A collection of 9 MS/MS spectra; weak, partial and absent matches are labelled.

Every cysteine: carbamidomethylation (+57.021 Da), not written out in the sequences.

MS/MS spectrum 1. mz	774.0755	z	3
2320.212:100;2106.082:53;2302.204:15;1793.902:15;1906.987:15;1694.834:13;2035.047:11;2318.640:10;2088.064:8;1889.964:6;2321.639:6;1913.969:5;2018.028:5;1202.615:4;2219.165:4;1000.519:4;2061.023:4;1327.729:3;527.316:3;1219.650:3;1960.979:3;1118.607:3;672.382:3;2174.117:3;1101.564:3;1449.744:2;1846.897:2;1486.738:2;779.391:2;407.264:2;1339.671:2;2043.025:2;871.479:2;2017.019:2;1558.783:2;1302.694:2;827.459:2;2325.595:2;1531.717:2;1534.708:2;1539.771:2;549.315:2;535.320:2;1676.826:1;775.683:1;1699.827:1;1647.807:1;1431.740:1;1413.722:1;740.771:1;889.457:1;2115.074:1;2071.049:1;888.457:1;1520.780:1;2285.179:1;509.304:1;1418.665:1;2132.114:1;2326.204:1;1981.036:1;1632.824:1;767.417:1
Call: TIAQLVHAFHTTEAQHQFLK (0.99)
Theoretical neutral mass: 2319.2124 Da
Protein: Ribosomal RNA processing protein 1 homolog A (Rrp1, P56183)
Precursor neutral mass: 2319.205 Da
Order not fixed by the main ion series: none
Peak labels: 2320.212 is parent, 2106.082 is y18, 1793.902 is y15, 1906.987 is y16, 1694.834 is y14, 2035.047 is y17, 2088.064 is y18-18, 1889.964 is y16-17, 1913.969 is b17, 2018.028 is y17-17, 1202.615 is y10, 2219.165 is y19, 1000.519 is y8, 2061.023 is b18, 527.316 is b5, 1219.650 is b11, 1118.607 is b10, 672.382 is y5, 2174.117 is b19, 1101.564 is y9, 1449.744 is b13, 1486.738 is y12, 779.391 is y13^2, 407.264 is y3, 1339.671 is y11, 2043.025 is b18-18, 871.479 is y7, 2017.019 is y17-18, 1302.694 is b12-18, 1539.771 is y13-18, 535.320 is y4, 1676.826 is y14-18, 1431.740 is b13-18, 888.457 is y15-18^2, 1520.780 is b14, 509.304 is b5-18

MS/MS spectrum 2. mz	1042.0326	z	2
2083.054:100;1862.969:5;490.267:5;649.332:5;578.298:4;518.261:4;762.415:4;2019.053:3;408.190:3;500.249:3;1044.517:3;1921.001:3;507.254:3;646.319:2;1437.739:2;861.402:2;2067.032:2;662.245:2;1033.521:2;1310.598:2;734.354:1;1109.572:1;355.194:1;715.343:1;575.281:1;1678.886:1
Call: YGPSLGASGAIM(ox)TVLAAVCTK (0.99)
Theoretical neutral mass: 2082.0489 Da
Protein: Presenilin-associated rhomboid-like protein, mitochondrial (Parl, Q5XJY4)
Precursor neutral mass: 2082.051 Da
Order not fixed by the main ion series: Y1-G2, P3-S4, S8-A10, M12-V14, C19-K21
Peak labels: 2083.054 is parent, 1862.969 is y19, 490.267 is a5, 649.332 is y6, 578.298 is y5, 518.261 is b5, 762.415 is y7, 408.190 is y3, 500.249 is b5-18, 507.254 is y4, 646.319 is b7, 1437.739 is y14, 861.402 is b10, 1033.521 is parent-17^2, 1109.572 is y10, 715.343 is b8-18, 575.281 is b6, 1678.886 is y17

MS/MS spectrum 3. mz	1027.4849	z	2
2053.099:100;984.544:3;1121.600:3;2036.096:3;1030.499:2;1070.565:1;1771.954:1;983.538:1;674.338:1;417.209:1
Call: DASVIGTEFYVM(ox)EHVQGR (0.60); other (0.40)
Precursor neutral mass: 2052.955 Da
Peak labels: none made

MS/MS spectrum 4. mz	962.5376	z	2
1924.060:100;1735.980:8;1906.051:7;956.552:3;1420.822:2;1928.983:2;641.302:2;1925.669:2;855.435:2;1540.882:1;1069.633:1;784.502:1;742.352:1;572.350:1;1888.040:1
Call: STPAFHTIIGDLVAGLVGR (0.90)
Theoretical neutral mass: 1923.0578 Da
Protein: Nucleolar protein 11 (Nol11, Q8BJW5)
Precursor neutral mass: 1923.061 Da
Order not fixed by the main ion series: S1-T2, P3-F5, G10-D11, L12-V13, A14-R19
Peak labels: 1924.060 is parent, 1735.980 is y17, 956.552 is y10, 1420.822 is y14, 641.302 is b6, 855.435 is b8, 1069.633 is y11, 784.502 is y8, 742.352 is b7, 572.350 is y6

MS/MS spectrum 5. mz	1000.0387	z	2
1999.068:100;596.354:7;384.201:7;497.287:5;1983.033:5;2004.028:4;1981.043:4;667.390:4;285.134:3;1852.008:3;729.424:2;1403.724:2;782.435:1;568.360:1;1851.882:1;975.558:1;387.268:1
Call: FHVLVANQDFVENVLVR (0.99)
Theoretical neutral mass: 1998.0687 Da
Protein: Target of Myb1 membrane trafficking protein (Tom1, O88746)
Precursor neutral mass: 1998.063 Da
Order not fixed by the main ion series: N7-D9, F10-V11, E12-V14, L15-R17
Peak labels: 1999.068 is parent, 596.354 is b5, 384.201 is b3, 497.287 is b4, 667.390 is b6, 285.134 is b2, 1852.008 is y16, 729.424 is y6, 1403.724 is y12, 568.360 is a5, 975.558 is y8, 387.268 is y3

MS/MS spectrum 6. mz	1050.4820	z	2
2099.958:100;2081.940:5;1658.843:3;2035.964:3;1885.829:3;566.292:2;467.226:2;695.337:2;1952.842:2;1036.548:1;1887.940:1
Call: LTHDVELNLDYEM(ox)YNSK (0.90)
Theoretical neutral mass: 2098.9517 Da
Protein: Transferrin receptor protein 1 (Tfrc, Q62351)
Precursor neutral mass: 2098.949 Da
Order not fixed by the main ion series: L1-T2, H3-D4, L7-K17
Peak labels: 2099.958 is parent, 1885.829 is y15, 566.292 is b5, 467.226 is b4, 695.337 is b6

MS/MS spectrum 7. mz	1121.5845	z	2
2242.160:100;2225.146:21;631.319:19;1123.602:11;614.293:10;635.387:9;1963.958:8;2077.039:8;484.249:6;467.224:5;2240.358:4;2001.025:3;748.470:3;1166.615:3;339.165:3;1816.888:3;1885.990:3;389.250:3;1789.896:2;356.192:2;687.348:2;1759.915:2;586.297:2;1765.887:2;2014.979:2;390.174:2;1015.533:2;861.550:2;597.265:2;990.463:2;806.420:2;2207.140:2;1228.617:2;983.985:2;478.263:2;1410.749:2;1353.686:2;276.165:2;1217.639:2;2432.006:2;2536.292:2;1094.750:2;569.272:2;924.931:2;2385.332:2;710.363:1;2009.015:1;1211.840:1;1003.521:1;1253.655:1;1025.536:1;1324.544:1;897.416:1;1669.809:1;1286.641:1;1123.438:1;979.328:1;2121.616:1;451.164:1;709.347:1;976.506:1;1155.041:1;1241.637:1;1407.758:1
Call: QLNQFPDFNNYLIFVLTR (0.99)
Theoretical neutral mass: 2241.1582 Da
Protein: Transportin-2 (Tnpo2, Q99LG2)
Precursor neutral mass: 2241.154 Da
Order not fixed by the main ion series: Q1-L2, P6-F8, N9-Y11, F14-V15, T17-R18
Peak labels: 2242.160 is parent, 631.319 is b5, 614.293 is b5-17, 635.387 is y5, 484.249 is b4, 467.224 is b4-17, 2001.025 is y16, 748.470 is y6, 339.165 is b3-17, 389.250 is y3, 356.192 is b3, 390.174 is int NQF, 861.550 is y7, 990.463 is b8, 806.420 is y13^2, 276.165 is y2, 710.363 is b6-18

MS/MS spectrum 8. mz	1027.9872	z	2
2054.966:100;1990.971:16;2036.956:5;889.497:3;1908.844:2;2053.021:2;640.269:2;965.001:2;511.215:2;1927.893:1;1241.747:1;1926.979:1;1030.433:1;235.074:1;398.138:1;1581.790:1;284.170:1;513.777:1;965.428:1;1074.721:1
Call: M(ox)SYLELM(ox)EHPFFTLHK (0.90)
Theoretical neutral mass: 2053.9642 Da
Protein: Dual specificity mitogen-activated protein kinase kinase 3 (Map2k3, O09110)
Precursor neutral mass: 2053.960 Da
Order not fixed by the main ion series: M1-S2, L6-E8, P10-L14
Peak labels: 2054.966 is parent, 889.497 is y7, 1908.844 is b15, 640.269 is b5, 511.215 is b4, 235.074 is b2, 398.138 is b3, 284.170 is y2, 513.777 is y8^2, 965.428 is b8-64

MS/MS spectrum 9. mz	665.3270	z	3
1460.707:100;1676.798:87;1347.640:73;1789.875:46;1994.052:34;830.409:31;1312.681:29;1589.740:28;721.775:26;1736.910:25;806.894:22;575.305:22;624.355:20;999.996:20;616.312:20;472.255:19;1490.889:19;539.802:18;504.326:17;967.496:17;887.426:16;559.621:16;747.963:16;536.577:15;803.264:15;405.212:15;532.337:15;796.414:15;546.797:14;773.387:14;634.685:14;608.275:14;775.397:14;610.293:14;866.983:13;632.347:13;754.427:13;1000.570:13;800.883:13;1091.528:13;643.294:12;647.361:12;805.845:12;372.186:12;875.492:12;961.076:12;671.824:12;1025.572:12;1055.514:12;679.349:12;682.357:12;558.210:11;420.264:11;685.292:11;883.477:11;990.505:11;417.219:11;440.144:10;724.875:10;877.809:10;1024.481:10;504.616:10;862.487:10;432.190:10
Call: GFLSELQEM(ox)LGVHFENK (0.99)
Theoretical neutral mass: 1992.9615 Da
Protein: NIF3-like protein 1 (Nif3l1, Q9EQ80)
Precursor neutral mass: 1992.959 Da
Order not fixed by the main ion series: G1-F2, E8-M9, V12-K17
Peak labels: 1460.707 is y12, 1676.798 is y14, 1347.640 is y11, 1789.875 is y15, 830.409 is y7, 1589.740 is y13, 472.255 is y8^2, 887.426 is b8-17, 405.212 is b4, 773.387 is y6, 775.397 is b7, 610.293 is y10^2, 372.186 is y3-18

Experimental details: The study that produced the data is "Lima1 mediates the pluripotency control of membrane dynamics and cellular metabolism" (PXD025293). The sample under study is from Mus musculus. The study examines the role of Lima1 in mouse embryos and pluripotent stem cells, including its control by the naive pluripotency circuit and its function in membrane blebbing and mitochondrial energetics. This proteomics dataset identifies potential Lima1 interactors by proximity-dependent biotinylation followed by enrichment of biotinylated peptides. Peptides were produced with trypsin as the protease. The mass spectrometer used for acquisition was timsTOF Pro. Fragment m/z values are singly charged equivalents where a charge could be assigned, and as recorded otherwise.